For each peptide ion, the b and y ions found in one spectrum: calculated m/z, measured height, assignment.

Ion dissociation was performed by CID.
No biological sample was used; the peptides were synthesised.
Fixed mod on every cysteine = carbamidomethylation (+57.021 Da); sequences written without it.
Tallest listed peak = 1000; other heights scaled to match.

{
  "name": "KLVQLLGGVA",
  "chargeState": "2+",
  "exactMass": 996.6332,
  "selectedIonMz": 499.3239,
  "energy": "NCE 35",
  "mzs": [908.593, 809.524, 756.461, 752.503, 695.481, 657.393, 582.397, 529.334, 469.313, 454.800, 416.250, 405.266, 341.255, 303.166, 242.186, 189.123],
  "intensities": [80, 240, 40, 40, 320, 120, 160, 70, 90, 1000, 130, 90, 160, 110, 20, 30],
  "assignment": ["b9", "b8", "y8", "b7", "b6", "y7", "b5", "y6", "b4", "b9²⁺", "y5", "b8²⁺", "b3", "y4", "b2", "y2"]
}

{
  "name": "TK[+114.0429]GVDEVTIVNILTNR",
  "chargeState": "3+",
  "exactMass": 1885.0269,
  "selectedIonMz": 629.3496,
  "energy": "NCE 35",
  "mzs": [1271.732, 1156.621, 1057.552, 1043.621, 944.468, 942.573, 892.997, 856.465, 843.421, 829.489, 799.443, 771.928, 748.920, 744.352, 743.417, 730.421, 693.883, 692.378, 636.370, 635.836, 616.378, 615.310, 578.814, 571.848, 529.280, 522.314, 503.294, 500.283, 472.738, 471.790, 422.214, 415.248, 401.214, 390.210, 365.714, 344.193, 289.162, 252.150, 201.111],
  "intensities": [10, 40, 120, 30, 180, 70, 30, 110, 210, 1000, 360, 100, 840, 150, 90, 620, 90, 820, 50, 60, 720, 290, 390, 250, 510, 140, 1000, 100, 180, 200, 50, 110, 160, 860, 20, 60, 170, 20, 40],
  "assignment": ["y11", "b10", "b9", "y9", "b8", "y8", "y15²⁺", "b15²⁺", "b7", "y7", "b14²⁺", "y14²⁺", "b13²⁺", "b6", "y13²⁺", "y6", "y12²⁺", "b12²⁺", "y11²⁺", "b11²⁺", "y5", "b5", "b10²⁺", "y10²⁺", "b9²⁺", "y9²⁺", "y4", "b4", "b8²⁺", "y8²⁺", "b7²⁺", "y7²⁺", "b3", "y3", "y6²⁺", "b2", "y2", "y4²⁺", "b3²⁺"]
}

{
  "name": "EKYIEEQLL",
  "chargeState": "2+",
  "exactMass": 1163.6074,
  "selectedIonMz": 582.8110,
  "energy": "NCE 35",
  "mzs": [1035.572, 1033.520, 920.436, 907.477, 792.377, 744.414, 663.335, 631.330, 534.292, 517.264, 502.287, 460.722, 421.208, 373.245, 258.145, 245.186],
  "intensities": [20, 80, 100, 80, 30, 20, 60, 110, 90, 1000, 90, 120, 20, 60, 20, 60],
  "assignment": ["y8", "b8", "b7", "y7", "b6", "y6", "b5", "y5", "b4", "b8²⁺", "y4", "b7²⁺", "b3", "y3", "b2", "y2"]
}

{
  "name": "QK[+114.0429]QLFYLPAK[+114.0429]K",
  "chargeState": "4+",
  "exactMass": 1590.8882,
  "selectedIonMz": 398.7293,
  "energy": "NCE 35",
  "mzs": [922.478, 833.488, 759.415, 670.425, 612.346, 611.353, 557.341, 547.324, 518.285, 499.262, 490.782, 488.617, 482.602, 461.743, 460.288, 417.248, 407.905, 389.251, 380.211, 371.204, 365.218, 335.716, 327.524, 306.677, 279.174, 278.501, 250.135, 186.106, 147.113],
  "intensities": [20, 10, 30, 60, 50, 10, 1000, 100, 80, 50, 460, 50, 150, 470, 70, 840, 10, 10, 490, 240, 130, 110, 290, 150, 650, 120, 120, 10, 20],
  "assignment": ["b6", "y6", "b5", "y5", "b4", "y9²⁺", "y4", "y8²⁺", "b7²⁺", "b3", "y7²⁺", "y10³⁺", "b10³⁺", "b6²⁺", "y3", "y6²⁺", "y9³⁺", "y2", "b5²⁺", "b2", "y8³⁺", "y5²⁺", "y7³⁺", "b4²⁺", "y4²⁺", "y6³⁺", "b3²⁺", "b2²⁺", "y1"]
}